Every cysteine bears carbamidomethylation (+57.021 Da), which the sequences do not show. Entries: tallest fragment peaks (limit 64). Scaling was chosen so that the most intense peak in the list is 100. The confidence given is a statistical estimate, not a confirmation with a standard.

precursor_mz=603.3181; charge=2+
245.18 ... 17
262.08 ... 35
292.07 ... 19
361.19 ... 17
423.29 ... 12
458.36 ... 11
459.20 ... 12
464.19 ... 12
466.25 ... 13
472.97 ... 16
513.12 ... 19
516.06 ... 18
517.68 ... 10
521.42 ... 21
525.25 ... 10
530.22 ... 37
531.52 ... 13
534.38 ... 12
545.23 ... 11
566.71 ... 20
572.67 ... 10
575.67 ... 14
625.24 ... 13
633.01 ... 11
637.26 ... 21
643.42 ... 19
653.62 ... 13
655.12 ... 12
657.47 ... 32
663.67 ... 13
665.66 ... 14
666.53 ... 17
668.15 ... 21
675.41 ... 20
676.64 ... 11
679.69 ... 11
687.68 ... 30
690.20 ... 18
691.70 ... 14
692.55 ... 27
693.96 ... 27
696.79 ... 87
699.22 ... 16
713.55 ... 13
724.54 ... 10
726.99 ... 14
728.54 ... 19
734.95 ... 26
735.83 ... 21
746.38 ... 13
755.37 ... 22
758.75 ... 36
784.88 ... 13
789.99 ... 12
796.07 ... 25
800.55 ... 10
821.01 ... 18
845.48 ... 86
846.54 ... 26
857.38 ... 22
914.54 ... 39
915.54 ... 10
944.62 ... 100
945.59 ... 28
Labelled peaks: y2 at 262.08; y3 at 361.19; y7 at 800.55; y8 at 914.54; b2 at 292.07; b5 at 675.41; b6 at 746.38; b7 at 845.48; b8 at 944.62; b5-18 at 657.47; b7+i at 846.54; y8+i at 915.54; b8+i at 945.59
Peptide: YQNLRAVVNE
Conf.: very high
Modified residues: none
Elemental formula: C52H84N16O17
Share of listed intensity explained: 32%
Backbone bonds with an ion: 6 of 9
From protein: Alpha,alpha-trehalose-phosphate synthase [UDP-forming] (tps1, P40387)
Residues: 338-347
Protein's organism: Schizosaccharomyces pombe
Observed mass: 1204.622 Da

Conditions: Sample species: Schizosaccharomyces pombe OY26. Experimental condition: strain: oy26; material: whole cell lysate; extract: in-gel digest with GluC. Proteins were subjected to digestion with Glu-C. The fragmentation method was CID, and the measurements were made on LTQ Orbitrap Elite. Fragment masses are of low resolution, good to about 0.5 m/z.